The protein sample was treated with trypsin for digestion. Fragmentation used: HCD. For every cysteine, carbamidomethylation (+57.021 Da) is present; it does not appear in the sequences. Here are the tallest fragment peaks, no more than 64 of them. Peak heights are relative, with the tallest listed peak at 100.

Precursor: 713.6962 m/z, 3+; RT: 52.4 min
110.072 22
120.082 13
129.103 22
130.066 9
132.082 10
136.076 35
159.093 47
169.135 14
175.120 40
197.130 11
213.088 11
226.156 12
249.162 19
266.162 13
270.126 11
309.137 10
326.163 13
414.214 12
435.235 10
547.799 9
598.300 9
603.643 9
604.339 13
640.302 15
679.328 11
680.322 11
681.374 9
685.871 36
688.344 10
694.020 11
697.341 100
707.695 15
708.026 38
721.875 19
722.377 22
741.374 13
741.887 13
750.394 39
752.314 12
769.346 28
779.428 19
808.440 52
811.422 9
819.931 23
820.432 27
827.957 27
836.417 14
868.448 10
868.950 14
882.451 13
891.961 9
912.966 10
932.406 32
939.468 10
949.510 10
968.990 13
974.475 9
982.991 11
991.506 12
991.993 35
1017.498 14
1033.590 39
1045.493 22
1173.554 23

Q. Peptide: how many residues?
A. 16 residues.

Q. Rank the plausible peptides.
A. [Gln->pyro-Glu]-QWWREYLQIRPSHNSR - 99%

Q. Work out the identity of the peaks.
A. imm. H = 110.072, imm. Y = 136.076, imm. W = 159.093, y1 = 175.120, a2 = 270.126, y9^2 = 547.799, y10^2 = 604.339, b4 = 640.302, y6-18 = 679.328, y6-17 = 680.322, y11^2 = 685.871, y6 = 697.341, parent-18^3 = 707.695, parent-17^3 = 708.026, b10^2 = 721.875, b10^2 iso1 = 722.377, y12-17^2 = 741.887, y12^2 = 750.394, b5-17 = 752.314, b5 = 769.346, y13-17^2 = 819.931, y13-17^2 iso1 = 820.432, y7-17 = 836.417, b13^2 = 882.451, y14-17^2 = 912.966, b6 = 932.406, b14^2 = 939.468, b15-17^2 = 974.475, b15^2 = 982.991, a7 = 1017.498, b7 = 1045.493, b8 = 1173.554